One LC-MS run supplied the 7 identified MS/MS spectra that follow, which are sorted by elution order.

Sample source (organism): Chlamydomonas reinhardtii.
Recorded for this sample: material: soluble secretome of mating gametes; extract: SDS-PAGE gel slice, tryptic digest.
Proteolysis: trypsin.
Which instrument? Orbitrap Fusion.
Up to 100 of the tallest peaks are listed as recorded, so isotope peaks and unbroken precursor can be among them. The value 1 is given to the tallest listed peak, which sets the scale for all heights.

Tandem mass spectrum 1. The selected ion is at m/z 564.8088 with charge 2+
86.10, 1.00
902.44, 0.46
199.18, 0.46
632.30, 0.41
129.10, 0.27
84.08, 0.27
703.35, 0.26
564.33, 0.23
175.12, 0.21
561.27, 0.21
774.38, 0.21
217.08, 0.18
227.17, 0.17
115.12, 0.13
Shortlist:
* LLGAAAAGGGGASR 90%
Labelled peaks: 86.10 Imm-L/I, 902.44 y12, 199.18 a2, 632.30 y8, 703.35 y9, 175.12 y1, 561.27 y7, 774.38 y10, 227.17 b2

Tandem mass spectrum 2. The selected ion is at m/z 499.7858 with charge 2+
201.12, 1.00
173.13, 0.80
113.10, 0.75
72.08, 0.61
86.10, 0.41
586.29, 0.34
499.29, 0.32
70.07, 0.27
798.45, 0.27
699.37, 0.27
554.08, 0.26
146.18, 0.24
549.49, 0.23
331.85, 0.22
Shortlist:
* TVVLGEQPR 90%
Labelled peaks: 201.12 b2, 173.13 a2, 72.08 Imm-V, 86.10 Imm-L/I, 586.29 y5, 70.07 Imm-P, 798.45 y7, 699.37 y6

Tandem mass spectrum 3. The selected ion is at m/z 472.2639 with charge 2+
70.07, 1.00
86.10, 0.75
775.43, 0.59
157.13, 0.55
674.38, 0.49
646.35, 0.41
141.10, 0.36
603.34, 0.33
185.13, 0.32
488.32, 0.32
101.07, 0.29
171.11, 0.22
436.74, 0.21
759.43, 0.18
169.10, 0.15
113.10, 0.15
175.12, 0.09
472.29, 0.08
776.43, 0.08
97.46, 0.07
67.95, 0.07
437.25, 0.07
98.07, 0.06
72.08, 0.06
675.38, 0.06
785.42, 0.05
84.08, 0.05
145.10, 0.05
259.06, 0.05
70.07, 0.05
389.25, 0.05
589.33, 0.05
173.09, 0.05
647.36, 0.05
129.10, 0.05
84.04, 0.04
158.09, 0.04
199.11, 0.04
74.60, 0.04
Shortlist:
* APTADVTLR 99%
Labelled peaks: 70.07 Imm-P, 86.10 Imm-L/I, 775.43 y7, 674.38 y6, 141.10 a2, 603.34 y5, 488.32 y4, 171.11 int(PT-CO), 436.74 y8++, 169.10 b2, 175.12 y1, 776.43 y7 isotope, 437.25 y8++ isotope, 72.08 Imm-V, 145.10 int(TA-CO), 389.25 y3, 173.09 int(TA), 158.09 y1-NH3, 199.11 int(PT)

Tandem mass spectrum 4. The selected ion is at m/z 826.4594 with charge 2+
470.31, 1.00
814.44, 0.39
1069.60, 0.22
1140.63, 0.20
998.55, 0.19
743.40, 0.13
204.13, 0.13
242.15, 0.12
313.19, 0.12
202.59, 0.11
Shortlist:
* AVAAAQAAALASADPVVR 90%
Labelled peaks: 470.31 y4, 814.44 y8, 1069.60 y11, 1140.63 y12, 998.55 y10, 743.40 y7, 242.15 b3, 313.19 b4

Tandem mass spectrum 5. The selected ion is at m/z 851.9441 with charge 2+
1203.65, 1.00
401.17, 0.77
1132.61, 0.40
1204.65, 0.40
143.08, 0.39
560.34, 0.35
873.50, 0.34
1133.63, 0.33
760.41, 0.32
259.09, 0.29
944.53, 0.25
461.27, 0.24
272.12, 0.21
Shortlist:
* AAEEVATSALAEVAAATK 99%
Labelled peaks: 1203.65 y13, 401.17 b4, 1132.61 y12, 1204.65 y13 isotope, 143.08 b2, 560.34 y6, 873.50 y9, 1133.63 y12 isotope, 760.41 y8, 259.09 int(EE), 944.53 y10, 461.27 y5, 272.12 b3

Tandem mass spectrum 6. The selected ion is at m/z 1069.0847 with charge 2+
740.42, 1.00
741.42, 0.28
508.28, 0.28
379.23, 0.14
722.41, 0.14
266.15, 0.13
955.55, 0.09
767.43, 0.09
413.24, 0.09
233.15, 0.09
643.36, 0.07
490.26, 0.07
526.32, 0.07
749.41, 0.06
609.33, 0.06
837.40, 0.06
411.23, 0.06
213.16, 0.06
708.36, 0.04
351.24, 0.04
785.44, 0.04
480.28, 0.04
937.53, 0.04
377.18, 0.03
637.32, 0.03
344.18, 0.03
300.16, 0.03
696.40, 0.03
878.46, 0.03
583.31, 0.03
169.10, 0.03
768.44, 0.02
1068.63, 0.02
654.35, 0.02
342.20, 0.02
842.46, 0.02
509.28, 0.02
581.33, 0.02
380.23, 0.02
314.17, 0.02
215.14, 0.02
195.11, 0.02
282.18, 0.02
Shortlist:
* LVEALSTALGLAEEPPALETL 90%
Labelled peaks: 740.42 y7, 741.42 y7 isotope, 508.28 int(PPALE), 379.23 int(PPAL), 722.41 y7-H2O, 266.15 int(PPA), 955.55 b10, 767.43 b8-H2O, 413.24 b4, 233.15 y2, 643.36 y6, 526.32 b5, 609.33 int(PPALET), 411.23 int(PALE), 213.16 b2, 785.44 b8, 937.53 b10-H2O, 344.18 y3-H2O, 300.16 int(VEA), 696.40 b7-H2O, 169.10 int(PA), 768.44 b8-H2O isotope, 342.20 b3, 509.28 int(PPALE) isotope, 314.17 int(EAL), 215.14 y2-H2O, 195.11 int(PP), 282.18 int(PAL)

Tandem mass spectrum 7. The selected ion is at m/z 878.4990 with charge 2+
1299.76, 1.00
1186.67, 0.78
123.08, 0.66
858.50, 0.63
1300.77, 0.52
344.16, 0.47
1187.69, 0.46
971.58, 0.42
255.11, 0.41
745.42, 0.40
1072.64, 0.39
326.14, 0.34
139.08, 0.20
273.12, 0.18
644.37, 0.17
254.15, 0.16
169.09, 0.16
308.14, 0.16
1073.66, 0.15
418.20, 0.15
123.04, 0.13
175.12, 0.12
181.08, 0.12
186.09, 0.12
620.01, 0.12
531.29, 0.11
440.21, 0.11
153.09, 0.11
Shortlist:
* ANSAILNTLLTLINER 99%
Labelled peaks: 1299.76 y11, 1186.67 y10, 858.50 y7, 1300.77 y11 isotope, 344.16 b4, 971.58 y8, 255.11 b3-H2O, 745.42 y6, 1072.64 y9, 326.14 b4-H2O, 273.12 b3, 644.37 y5, 418.20 y3, 175.12 y1, 186.09 b2, 531.29 y4, 440.21 b5-NH3